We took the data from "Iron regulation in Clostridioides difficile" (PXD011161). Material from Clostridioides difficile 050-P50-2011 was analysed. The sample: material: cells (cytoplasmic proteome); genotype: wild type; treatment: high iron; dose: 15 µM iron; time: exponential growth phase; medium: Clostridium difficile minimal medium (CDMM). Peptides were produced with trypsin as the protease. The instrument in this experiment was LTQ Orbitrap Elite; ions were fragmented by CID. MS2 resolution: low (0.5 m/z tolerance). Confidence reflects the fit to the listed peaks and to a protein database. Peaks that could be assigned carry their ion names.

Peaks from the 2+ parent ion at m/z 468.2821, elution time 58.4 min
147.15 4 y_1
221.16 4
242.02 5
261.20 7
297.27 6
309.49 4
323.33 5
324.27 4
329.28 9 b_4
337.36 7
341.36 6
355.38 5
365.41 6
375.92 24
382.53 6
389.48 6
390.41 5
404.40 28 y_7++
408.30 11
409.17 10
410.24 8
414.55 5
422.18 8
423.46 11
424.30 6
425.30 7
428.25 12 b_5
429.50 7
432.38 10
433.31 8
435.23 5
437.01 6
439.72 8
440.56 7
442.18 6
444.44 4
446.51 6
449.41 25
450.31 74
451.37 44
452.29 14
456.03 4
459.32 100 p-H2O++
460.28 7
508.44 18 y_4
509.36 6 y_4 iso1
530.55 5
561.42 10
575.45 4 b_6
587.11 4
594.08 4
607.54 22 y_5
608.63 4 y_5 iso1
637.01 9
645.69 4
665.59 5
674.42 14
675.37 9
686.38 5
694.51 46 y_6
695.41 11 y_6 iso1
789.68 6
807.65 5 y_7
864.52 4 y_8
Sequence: AGLSVFTIK, 99%
Modified residues: none
Molecular formula: C44H74N10O12
Calculated monoisotopic mass: 934.5488 Da
Precursor error: +0.9 ppm
Share of listed intensity explained: 37%
Bonds covered: 7 of 8
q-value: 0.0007
Order taken from the database: T7-I8